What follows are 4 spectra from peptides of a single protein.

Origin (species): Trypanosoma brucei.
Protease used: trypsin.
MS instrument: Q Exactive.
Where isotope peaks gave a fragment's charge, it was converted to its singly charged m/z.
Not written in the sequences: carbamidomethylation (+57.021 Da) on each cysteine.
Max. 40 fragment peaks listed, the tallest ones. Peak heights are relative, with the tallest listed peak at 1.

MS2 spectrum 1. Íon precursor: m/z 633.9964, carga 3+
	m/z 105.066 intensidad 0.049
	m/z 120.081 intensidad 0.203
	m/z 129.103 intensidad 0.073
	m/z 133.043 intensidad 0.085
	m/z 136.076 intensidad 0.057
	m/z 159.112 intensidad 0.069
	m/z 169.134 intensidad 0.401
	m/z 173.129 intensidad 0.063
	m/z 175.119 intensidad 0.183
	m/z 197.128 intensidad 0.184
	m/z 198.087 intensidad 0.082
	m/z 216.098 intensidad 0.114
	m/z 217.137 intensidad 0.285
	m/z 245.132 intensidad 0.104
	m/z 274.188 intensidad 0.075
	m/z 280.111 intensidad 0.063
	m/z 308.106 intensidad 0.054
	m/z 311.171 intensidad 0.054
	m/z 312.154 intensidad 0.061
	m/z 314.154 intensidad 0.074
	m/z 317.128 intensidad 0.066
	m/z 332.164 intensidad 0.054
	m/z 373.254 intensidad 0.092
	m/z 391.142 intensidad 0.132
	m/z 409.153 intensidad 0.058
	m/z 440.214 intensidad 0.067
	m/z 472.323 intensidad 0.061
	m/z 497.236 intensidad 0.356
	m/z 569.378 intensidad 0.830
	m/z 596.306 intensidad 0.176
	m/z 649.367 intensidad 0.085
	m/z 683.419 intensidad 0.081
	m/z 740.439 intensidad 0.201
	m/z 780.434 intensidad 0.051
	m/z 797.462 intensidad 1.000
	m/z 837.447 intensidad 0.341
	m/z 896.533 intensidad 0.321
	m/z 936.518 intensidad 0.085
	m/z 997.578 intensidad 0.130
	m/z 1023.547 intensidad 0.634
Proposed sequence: [Gln->pyro-Glu]-QISQGVCFTVGGNPVVVR
Estimated confidence: secure
Alternatives: none found
Explained peaks:
120.08	Imm-F
133.04	Imm-C(cam)
175.12	y1
197.13	a2
198.09	SQ-18 internal
216.10	SQ internal
274.19	y2
280.11	CF-28 internal
308.11	CF internal
311.17	NPV internal
312.15	b3
317.13	GVC internal
373.25	y3
391.14	CFT-18 internal
409.15	CFT internal
440.21	b4
472.32	y4
497.24	b5
569.38	y5
596.31	b6
683.42	y6
740.44	y7
780.43	y8-17
797.46	y8
896.53	y9
997.58	y10

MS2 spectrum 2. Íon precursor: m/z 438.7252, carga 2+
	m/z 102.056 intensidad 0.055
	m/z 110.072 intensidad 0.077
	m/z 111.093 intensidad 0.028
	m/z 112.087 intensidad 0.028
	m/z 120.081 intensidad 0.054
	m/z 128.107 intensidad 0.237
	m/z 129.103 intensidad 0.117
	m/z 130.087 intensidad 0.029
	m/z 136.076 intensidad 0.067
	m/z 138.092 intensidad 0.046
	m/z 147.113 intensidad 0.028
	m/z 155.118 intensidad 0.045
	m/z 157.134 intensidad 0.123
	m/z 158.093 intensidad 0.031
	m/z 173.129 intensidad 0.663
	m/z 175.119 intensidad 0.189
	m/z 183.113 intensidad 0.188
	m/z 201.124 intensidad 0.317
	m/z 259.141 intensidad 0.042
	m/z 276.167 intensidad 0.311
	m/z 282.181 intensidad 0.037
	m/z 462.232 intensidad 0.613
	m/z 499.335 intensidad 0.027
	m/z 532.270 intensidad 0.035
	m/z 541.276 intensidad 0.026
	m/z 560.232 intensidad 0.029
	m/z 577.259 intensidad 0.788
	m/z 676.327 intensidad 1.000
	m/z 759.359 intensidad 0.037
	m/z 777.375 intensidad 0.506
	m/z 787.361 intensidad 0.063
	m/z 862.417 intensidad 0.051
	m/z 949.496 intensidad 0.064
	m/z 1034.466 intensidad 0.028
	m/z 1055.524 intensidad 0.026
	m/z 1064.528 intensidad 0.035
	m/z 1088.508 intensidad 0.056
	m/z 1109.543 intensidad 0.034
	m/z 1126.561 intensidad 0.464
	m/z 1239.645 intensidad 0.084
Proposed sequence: VTVDGETR
Estimated confidence: secure
Alternatives: none found
Explained peaks:
102.06	Imm-E
112.09	Imm-R-17
158.09	y1-17
173.13	a2
175.12	y1
183.11	b2-18
201.12	b2
259.14	y2-17
276.17	y2
282.18	b3-18
462.23	y4
560.23	y5-17
577.26	y5
676.33	y6
759.36	y7-18
777.38	y7

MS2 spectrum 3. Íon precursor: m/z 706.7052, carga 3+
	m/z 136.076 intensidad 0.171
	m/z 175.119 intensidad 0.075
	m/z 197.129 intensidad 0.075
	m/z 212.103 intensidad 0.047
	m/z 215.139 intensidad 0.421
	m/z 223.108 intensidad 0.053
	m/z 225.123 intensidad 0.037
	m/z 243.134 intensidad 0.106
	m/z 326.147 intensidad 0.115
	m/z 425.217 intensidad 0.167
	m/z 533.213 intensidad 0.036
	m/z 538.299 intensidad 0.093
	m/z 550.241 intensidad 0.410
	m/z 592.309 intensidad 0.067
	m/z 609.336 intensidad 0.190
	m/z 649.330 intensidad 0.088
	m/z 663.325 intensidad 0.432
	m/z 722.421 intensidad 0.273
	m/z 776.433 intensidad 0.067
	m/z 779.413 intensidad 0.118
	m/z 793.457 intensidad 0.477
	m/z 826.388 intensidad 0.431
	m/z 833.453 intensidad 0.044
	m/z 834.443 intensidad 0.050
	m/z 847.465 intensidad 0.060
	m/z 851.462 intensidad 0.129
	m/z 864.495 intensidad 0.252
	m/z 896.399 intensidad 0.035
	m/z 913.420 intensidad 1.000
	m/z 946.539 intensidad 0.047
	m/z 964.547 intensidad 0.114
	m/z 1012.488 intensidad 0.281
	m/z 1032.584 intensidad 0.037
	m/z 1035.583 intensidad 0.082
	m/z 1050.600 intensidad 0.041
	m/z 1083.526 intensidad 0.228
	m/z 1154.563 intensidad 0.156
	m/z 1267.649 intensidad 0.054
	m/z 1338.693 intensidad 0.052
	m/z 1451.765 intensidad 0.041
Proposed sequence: EIPNNVLALAAVSYLCSQR
Estimated confidence: secure
Alternatives: none found
Explained peaks:
136.08	Imm-Y
175.12	y1
212.10	PN internal
215.14	a2
225.12	b2-18
243.13	b2
326.15	PNN internal
425.22	PNNV internal
533.21	y4-17
538.30	PNNVL internal
550.24	y4
609.34	PNNVLA internal
649.33	b6-18
663.33	y5
826.39	y6
833.45	b8-18
834.44	b8-17
851.46	b8
896.40	y7-17
913.42	y7
946.54	b9-18
964.55	b9
1012.49	y8
1035.58	b10
1083.53	y9
1154.56	y10
1267.65	y11
1338.69	y12
1451.77	y13

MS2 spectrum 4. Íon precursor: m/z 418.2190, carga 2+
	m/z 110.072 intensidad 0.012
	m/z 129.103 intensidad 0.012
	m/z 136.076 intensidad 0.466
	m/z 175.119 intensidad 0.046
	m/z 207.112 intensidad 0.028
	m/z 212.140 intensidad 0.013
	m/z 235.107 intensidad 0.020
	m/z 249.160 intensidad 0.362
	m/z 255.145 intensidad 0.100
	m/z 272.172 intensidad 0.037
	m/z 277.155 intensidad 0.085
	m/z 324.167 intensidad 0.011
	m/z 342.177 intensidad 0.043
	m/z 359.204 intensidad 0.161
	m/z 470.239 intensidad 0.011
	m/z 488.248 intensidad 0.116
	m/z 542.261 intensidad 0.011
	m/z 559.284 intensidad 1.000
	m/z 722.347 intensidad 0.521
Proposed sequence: IYAESPR
Estimated confidence: secure
Alternatives: none found
Explained peaks:
136.08	Imm-Y
175.12	y1
207.11	YA-28 internal
235.11	YA internal
249.16	a2
255.15	y2-17
272.17	y2
277.16	b2
342.18	y3-17
359.20	y3
470.24	y4-18
488.25	y4
542.26	y5-17
559.28	y5
722.35	y6

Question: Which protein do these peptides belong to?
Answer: 3-methylcrotonyl-CoA carboxylase, putative (Tb08.10K10.840, Q57YQ4).

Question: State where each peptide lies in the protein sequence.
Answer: IYAESPR (355-361), EIPNNVLALAAVSYLCSQR (474-492), QISQGVCFTVGGNPVVVR (503-520), VTVDGETR (557-564).

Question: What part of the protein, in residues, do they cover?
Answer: In residues: 52 of 678, or 8%.